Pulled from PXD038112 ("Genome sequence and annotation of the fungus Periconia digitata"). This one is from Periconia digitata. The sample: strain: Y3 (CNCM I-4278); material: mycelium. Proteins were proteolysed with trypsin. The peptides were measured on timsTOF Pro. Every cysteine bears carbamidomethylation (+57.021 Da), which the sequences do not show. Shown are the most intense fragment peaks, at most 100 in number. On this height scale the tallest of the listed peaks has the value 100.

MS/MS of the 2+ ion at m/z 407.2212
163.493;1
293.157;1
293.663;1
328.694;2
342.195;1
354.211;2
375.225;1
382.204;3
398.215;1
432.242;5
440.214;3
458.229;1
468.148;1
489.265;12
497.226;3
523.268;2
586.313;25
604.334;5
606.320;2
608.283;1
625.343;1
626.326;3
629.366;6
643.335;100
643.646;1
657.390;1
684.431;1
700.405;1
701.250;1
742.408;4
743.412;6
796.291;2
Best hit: AVGPGGLDK, 0.99
Elemental formula: C35H60N10O12 | Theoretical neutral mass: 812.4392 Da | Precursor mass error: -14.0 ppm | Bonds covered: 6 of 8 | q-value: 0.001 | From protein: 20 kDa chaperonin, chloroplastic (PDIGIT_LOCUS1107, A0A9W4XGW3) | Residues: 49-57 | Species: Periconia digitata | Residues the ladder does not order: L7-K9
Fragment ions: y6(2+) (293.663); a5 (354.211); y3 (375.225); b5 (382.204); precursor-H2O(2+) (398.215); y4 (432.242); PGGLD internal (440.214); y5 (489.265); y6 (586.313); y7-NH3 (626.326); y7 (643.335); y8 (742.408)